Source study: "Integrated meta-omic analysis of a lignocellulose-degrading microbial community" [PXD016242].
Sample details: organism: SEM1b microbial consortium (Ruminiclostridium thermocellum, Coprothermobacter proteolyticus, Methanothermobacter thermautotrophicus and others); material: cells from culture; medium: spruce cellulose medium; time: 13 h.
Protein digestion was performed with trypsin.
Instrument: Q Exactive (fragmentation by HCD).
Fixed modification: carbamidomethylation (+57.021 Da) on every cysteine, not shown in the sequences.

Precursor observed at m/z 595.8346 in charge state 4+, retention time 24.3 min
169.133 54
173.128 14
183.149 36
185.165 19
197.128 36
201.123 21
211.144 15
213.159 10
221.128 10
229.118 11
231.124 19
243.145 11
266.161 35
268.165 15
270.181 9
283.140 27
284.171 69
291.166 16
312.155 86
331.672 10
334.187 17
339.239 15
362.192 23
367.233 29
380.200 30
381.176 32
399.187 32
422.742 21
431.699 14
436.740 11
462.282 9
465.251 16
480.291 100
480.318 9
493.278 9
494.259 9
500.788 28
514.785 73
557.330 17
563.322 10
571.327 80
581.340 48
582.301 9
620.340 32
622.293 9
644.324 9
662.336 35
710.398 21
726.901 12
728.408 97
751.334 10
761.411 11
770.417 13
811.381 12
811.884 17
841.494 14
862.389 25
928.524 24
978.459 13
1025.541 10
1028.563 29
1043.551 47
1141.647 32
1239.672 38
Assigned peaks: 284.17 [y2+] | 480.29 [y4+] | 581.34 [y5+] | 728.41 [y6+] | 841.49 [y7+] | 928.52 [y8+] | 1043.55 [y9+] | 1239.67 [y11+] | 620.34 [y11++] | 243.15 [b2+] | 380.20 [b3+] | 662.34 [b6+] | 331.67 [b6++] | 436.74 [b8++] | 465.25 [b9++] | 1028.56 [b10+] | 514.79 [b10++] | 1141.65 [b11+] | 571.33 [b11++] | 726.90 [b14++] | 770.42 [b15++] | 266.16 [y2-H2O+] | 462.28 [y4-H2O+] | 710.40 [y6-H2O+] | 1025.54 [y9-H2O+] | 362.19 [b3-H2O+] | 644.32 [b6-H2O+] | 761.41 [b15-H2O++] | 169.13 [internal-PV-CO] | 173.13 [internal-SI-CO] | 183.15 [internal-PI-CO] | 185.17 [internal-VI-CO] | 197.13 [internal-PV] | 201.12 [internal-SI] | 211.14 [internal-PI] | 213.16 [internal-VI] | 268.17 [internal-PIG] | 270.18 [internal-IGV] | 283.14 [internal-PGQ] | 312.16 [internal-PVD] | 334.19 [internal-PVH] | 367.23 [internal-PIGV] | 399.19 [internal-PVDS] | 480.32 [internal-PIGVI] | 493.28 [internal-PGQPI]
Assignment: NKHPGQPIGVIPVDSIFTPVHK
Chance of being right: 99%
Also possible: -
Chemical formula: C110H174N30O29 | Calculated mass: 2379.3063 Da | Intensity explained: 82% | Bond coverage: 14 of 21 | Taxon: Acetivibrio thermocellus